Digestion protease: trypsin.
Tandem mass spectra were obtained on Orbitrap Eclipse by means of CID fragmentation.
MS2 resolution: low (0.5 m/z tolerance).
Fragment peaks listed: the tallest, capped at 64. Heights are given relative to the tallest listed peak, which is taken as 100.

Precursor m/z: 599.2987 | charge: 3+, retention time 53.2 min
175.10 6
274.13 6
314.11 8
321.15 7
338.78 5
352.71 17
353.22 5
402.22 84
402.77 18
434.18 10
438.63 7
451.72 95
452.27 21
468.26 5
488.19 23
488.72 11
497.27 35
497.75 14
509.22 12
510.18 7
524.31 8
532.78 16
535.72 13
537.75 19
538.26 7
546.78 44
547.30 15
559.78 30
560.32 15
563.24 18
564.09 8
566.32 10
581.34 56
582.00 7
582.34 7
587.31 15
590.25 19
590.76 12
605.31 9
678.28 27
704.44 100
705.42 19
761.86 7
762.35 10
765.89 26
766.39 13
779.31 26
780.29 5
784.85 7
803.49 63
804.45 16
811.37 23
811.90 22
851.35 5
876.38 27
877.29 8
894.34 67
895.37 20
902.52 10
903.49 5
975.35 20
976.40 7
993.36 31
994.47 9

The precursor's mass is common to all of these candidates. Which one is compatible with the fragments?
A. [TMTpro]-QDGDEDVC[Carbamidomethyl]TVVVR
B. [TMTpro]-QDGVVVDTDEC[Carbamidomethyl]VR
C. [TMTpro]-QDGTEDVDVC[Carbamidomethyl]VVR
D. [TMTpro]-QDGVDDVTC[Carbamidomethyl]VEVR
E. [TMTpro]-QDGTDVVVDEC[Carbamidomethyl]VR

[TMTpro]-QDGVVVDTDEC[Carbamidomethyl]VR, listed as B.

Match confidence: 99%
Identified fragments:
mz,ion
175.10,y1
274.13,y2
402.22,b5^2
434.18,y3
438.63,y7-H2O^2
451.72,b6^2
488.19,y8-H2O^2
497.27,y8^2
509.22,b7^2
537.75,y9-H2O^2
546.78,y9^2
559.78,b8^2
563.24,y4
564.09,y4 13C
587.31,b3-H2O or y10-H2O^2
605.31,b3
678.28,y5
704.44,b4
705.42,b4 13C
761.86,b11^2
779.31,y6
780.29,y6 13C
803.49,b5
804.45,b5 13C
811.37,b12^2
876.38,y7-H2O
894.34,y7
895.37,y7 13C
902.52,b6
903.49,b6 13C
993.36,y8
994.47,y8 13C